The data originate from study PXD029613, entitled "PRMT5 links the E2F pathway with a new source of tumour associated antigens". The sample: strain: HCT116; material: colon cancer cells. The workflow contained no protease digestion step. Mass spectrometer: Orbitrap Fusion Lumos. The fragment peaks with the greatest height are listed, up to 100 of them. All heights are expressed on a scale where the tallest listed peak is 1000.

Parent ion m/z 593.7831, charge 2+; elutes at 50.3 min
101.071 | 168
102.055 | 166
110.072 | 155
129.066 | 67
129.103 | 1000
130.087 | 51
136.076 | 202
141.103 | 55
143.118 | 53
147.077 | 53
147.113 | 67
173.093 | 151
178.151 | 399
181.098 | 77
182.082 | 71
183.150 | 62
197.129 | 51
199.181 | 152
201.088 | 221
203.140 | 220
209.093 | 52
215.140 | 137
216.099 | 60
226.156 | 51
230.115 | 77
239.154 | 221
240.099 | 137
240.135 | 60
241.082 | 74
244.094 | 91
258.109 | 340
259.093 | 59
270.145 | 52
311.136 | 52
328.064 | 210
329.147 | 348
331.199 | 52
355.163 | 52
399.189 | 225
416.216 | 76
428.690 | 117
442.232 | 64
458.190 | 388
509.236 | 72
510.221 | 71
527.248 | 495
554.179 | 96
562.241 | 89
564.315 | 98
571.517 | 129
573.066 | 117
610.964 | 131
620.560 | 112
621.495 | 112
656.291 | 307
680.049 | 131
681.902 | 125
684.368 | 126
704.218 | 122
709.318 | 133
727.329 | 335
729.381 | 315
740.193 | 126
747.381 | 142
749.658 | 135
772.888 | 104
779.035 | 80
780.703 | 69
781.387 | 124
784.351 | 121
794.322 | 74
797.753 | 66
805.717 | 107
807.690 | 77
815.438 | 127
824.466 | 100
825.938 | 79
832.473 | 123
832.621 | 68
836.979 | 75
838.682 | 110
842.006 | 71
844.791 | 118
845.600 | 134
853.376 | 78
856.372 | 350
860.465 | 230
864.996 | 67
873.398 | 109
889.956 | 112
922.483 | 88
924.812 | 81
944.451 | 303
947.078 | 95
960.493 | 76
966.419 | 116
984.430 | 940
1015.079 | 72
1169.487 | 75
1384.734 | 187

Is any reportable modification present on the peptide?
No, nothing to report.

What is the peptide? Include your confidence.
AEQEPTAEQLA (confidence 99%)

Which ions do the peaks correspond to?
101.071 (imm. Q); 102.055 (imm. E); 173.093 (a2); 201.088 (b2); 203.140 (y2); 270.145 (PTA internal); 311.136 (b3-H2O); 329.147 (b3); 331.199 (y3); 355.163 (QEP internal); 399.189 (EPTA internal); 442.232 (y4-H2O); 458.190 (b4); 527.248 (PTAEQ internal); 656.291 (b6); 709.318 (b7-H2O); 727.329 (b7); 729.381 (y7); 856.372 (b8); 966.419 (b9-H2O); 984.430 (b9)

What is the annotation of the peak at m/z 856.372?
The ion at m/z 856.372 is b8, corresponding to the first 8 residues (AEQEPTAE), charge 1+.